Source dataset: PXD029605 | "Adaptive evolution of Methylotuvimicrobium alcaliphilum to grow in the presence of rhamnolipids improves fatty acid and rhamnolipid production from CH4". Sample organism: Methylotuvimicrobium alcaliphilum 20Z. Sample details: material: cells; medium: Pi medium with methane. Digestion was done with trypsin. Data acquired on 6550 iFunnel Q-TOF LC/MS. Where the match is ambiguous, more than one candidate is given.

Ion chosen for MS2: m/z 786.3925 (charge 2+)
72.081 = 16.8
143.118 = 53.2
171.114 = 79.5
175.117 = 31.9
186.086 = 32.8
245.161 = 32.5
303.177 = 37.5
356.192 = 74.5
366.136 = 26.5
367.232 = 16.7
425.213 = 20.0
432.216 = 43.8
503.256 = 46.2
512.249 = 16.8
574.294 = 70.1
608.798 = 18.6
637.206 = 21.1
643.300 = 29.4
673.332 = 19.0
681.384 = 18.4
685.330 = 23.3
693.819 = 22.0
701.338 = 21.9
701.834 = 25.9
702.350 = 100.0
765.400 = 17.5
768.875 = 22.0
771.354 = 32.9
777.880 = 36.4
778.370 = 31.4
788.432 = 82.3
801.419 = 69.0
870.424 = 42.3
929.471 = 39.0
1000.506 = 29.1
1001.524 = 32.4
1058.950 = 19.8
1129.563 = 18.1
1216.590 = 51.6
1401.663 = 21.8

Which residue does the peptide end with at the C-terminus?
That is arginine (R).

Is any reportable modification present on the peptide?
No.

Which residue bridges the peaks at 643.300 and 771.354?
The spacing comes out at 128.054. That corresponds to glutamine (Q), residue mass 128.059.

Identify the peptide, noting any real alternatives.
AVGQSEAQVQAAEQR
Confidence: 99%
Also possible: none close

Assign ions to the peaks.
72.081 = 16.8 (immonium V)
143.118 = 53.2 (a2)
171.114 = 79.5 (b2)
175.117 = 31.9 (y1)
186.086 = 32.8 (int GQ)
245.161 = 32.5 (n/a)
303.177 = 37.5 (y2)
356.192 = 74.5 (b4)
366.136 = 26.5 (n/a)
367.232 = 16.7 (n/a)
425.213 = 20.0 (b5-H2O)
432.216 = 43.8 (y3)
503.256 = 46.2 (y4)
512.249 = 16.8 (n/a)
574.294 = 70.1 (y5)
608.798 = 18.6 (y11 2+)
637.206 = 21.1 (n/a)
643.300 = 29.4 (b7)
673.332 = 19.0 (n/a)
681.384 = 18.4 (n/a)
685.330 = 23.3 (y6-NH3)
693.819 = 22.0 (n/a)
701.338 = 21.9 (y13 2+)
701.834 = 25.9 (y13 2+ isotope)
702.350 = 100.0 (y6)
765.400 = 17.5 (n/a)
768.875 = 22.0 (n/a)
771.354 = 32.9 (b8)
777.880 = 36.4 (parent-NH3 2+)
778.370 = 31.4 (n/a)
788.432 = 82.3 (n/a)
801.419 = 69.0 (y7)
870.424 = 42.3 (b9)
929.471 = 39.0 (y8)
1000.506 = 29.1 (y9)
1001.524 = 32.4 (n/a)
1058.950 = 19.8 (n/a)
1129.563 = 18.1 (y10)
1216.590 = 51.6 (y11)
1401.663 = 21.8 (y13)

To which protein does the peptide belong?
Uncharacterized protein (MEALZ_1111, G4STY0), residues 40 to 54.

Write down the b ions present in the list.
b2, b4, b7, b8 and b9.